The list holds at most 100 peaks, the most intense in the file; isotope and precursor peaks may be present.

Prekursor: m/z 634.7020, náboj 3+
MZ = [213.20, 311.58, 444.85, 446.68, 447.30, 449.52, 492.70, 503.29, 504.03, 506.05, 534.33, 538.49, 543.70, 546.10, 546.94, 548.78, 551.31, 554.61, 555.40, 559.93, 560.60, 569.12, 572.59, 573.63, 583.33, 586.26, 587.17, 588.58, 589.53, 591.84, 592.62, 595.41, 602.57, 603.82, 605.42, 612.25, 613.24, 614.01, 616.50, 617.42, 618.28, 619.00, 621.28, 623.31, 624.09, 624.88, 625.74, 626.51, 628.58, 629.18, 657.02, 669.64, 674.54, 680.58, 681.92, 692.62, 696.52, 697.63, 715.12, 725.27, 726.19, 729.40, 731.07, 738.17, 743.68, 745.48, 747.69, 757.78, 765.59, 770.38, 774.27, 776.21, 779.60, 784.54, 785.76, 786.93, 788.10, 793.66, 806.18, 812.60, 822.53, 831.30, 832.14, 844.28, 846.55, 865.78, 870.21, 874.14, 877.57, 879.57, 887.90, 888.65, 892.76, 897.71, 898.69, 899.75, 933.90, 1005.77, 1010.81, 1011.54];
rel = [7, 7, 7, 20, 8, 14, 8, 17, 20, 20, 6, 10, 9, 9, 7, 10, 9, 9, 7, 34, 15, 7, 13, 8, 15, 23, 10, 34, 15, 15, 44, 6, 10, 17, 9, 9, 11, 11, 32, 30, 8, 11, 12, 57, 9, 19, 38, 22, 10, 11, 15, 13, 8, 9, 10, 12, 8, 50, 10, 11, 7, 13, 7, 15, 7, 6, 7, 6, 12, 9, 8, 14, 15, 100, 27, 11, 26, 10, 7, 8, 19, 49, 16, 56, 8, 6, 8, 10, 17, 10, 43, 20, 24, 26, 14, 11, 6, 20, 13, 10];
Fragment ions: 697.63 = y7; 784.54 = y8; 897.71 = y9; 449.52 = y9^2; 1010.81 = y10; 506.05 = y10^2; 612.25 = y12^2; 669.64 = y13^2; 738.17 = y14^2; 831.30 = y16^2; 887.90 = y17^2; 680.58 = b6; 793.66 = b7; 892.76 = b8; 1005.77 = b9; 559.93 = b10^2; 779.60 = b15^2; 623.31 = b12-18^2; 898.69 = y9+i
Candidate: KLSVHDLVLLSGGHTIGR (0.99)
Modified residues: none
Calculated monoisotopic mass: 1901.0847 Da
Mass error: -0.3 ppm
Cleavages seen: 11 of 17
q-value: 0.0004
Protein: Peroxidase (SELMODRAFT_269699, D8T504)
Observed mass: 1901.084 Da
Order taken from the database: S3-V4, G12-T15, I16-R18

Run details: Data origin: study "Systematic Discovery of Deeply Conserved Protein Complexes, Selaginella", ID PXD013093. Sample source (organism): Selaginella moellendorffii. Experimental condition: run type: fraction series; material: green tissue; extract: native protein extract, size exclusion chromatography; fraction: SEC fraction 33. Digestion protease: trypsin. MS used: Orbitrap Fusion Lumos. Low-resolution MS/MS; allow 0.5 m/z on fragment masses.